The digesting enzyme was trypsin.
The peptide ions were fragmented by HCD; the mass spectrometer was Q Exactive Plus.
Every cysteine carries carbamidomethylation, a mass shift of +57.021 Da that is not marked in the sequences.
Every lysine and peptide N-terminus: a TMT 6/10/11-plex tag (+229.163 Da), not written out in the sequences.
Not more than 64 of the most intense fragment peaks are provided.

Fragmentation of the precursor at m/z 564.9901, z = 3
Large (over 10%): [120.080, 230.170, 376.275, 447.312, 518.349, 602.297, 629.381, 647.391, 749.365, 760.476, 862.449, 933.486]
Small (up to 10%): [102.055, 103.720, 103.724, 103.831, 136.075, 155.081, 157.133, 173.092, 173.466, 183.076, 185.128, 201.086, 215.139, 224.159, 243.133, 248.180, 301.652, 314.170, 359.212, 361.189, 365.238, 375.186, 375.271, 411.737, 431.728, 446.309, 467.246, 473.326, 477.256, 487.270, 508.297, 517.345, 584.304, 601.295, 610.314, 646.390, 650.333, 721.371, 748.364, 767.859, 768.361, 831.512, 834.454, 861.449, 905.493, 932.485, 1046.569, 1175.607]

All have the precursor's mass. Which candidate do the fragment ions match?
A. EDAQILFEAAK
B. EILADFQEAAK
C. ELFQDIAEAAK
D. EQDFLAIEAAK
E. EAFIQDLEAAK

Answer: D

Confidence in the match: high, 99%
Ions assigned:
933.486 b6
749.365 b4
518.349 y3
647.391 y4
862.449 b5
447.312 y2
602.297 b3
376.275 y1
120.080 Imm-F
760.476 y5
230.170 intact tag
629.381 y4-H2O
831.512 y6
243.133 IE internal
157.133 LA-CO internal
834.454 a5
1046.569 b7
185.128 LA internal
215.139 IE-CO internal
905.493 a6
721.371 a4
487.270 b2
224.159 y2^2
314.170 AIE internal
102.055 Imm-E
359.212 b1
173.092 EA-CO internal
183.076 EA-H2O internal
1175.607 b8
201.086 EA internal